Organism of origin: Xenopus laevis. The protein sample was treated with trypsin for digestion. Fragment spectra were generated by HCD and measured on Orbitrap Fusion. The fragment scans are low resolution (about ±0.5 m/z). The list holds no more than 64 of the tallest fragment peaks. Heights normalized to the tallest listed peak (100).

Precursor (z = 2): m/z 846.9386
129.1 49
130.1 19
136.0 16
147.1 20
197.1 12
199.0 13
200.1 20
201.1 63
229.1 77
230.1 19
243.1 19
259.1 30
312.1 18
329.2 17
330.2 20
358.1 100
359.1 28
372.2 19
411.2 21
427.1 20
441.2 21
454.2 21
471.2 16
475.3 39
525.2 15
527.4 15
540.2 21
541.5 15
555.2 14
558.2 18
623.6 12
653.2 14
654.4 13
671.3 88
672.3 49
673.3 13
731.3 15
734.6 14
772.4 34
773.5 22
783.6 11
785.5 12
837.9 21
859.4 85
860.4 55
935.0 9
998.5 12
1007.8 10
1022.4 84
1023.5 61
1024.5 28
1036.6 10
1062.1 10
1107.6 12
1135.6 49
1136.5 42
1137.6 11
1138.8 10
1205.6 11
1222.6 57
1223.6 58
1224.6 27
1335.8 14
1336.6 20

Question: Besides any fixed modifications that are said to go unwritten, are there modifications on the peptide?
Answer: No modification to report.

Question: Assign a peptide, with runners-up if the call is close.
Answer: VEELSLYSTPVQEAK (99%)

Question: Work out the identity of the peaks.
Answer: 147.1 = y1; 475.3 = y4; 772.4 = y7; 859.4 = y8; 1135.6 = y10; 1222.6 = y11; 1335.8 = y12; 229.1 = b2; 358.1 = b3; 471.2 = b4; 558.2 = b5; 129.1 = y1-H2O; 200.1 = y2-H2O; 329.2 = y3-H2O; 1205.6 = y11-NH3; 540.2 = b5-H2O; 201.1 = a2; 330.2 = a3 or y3-NH3; 653.2 = b6-H2O or y6-H2O; 671.3 = y6 or b6; 1022.4 = y9 or b9; 837.9 = precursor-H2O 2+; 136.0 = imm Y; 359.1 = b3 iso1; 773.5 = y7 iso1; 860.4 = y8 iso1; 1136.5 = y10 iso1